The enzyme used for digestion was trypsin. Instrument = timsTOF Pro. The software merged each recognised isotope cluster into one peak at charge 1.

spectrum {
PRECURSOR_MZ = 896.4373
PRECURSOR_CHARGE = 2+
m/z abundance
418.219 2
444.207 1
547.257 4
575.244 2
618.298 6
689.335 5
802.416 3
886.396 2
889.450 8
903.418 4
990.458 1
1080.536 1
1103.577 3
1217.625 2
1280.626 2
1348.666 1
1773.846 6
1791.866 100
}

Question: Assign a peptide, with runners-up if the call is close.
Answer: SGVEAMNK(+86.04)SLAAEWGR
Confidence: 0.90

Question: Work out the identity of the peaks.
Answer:
| m/z | ion |
|---|---|
| 418.219 | y3 |
| 547.257 | y4 |
| 618.298 | y5 |
| 689.335 | y6 |
| 802.416 | y7 |
| 889.450 | y8 |
| 1103.577 | y9 |
| 1217.625 | y10 |
| 1348.666 | y11 |
| 444.207 | b5 |
| 575.244 | b6 |
| 903.418 | b8 |
| 990.458 | b9 |
| 886.396 | b8-NH3 |
| 1791.866 | prec |

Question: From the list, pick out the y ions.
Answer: y3, y4, y5, y6, y7, y8, y9, y10 and y11.

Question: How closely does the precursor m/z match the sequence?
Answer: m/z calculated: 896.4383. Resulting error: -1.2 ppm.

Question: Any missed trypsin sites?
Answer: None.

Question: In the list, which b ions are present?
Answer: b5, b6, b8 and b9.